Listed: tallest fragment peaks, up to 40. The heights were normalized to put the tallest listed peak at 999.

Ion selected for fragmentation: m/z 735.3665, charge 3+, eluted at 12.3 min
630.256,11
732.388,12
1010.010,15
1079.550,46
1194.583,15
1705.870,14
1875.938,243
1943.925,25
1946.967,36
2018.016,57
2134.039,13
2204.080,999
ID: ADAAPDEKVLDSGFREIENK
Estimated probability: 90%
Competing matches: n/a
Modifications: none
Formula: C94H150N26O35
Protein: Polymeric immunoglobulin receptor (PIGR, P01833)
Organism: Homo sapiens
Stretches of unproven order: A1-D2, P5-L10, S12-E18, N19-K20
Fragment matches:
630.256,11 ?
732.388,12 ?
1010.010,15 ?
1079.550,46 y9
1194.583,15 y10
1705.870,14 ?
1875.938,243 y16
1943.925,25 b18
1946.967,36 y17
2018.016,57 y18
2134.039,13 ?
2204.080,999 parent

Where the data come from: The specimen is from Homo sapiens. The proteins had been digested by trypsin. Spectra from timsTOF Pro, fragmentation method CID.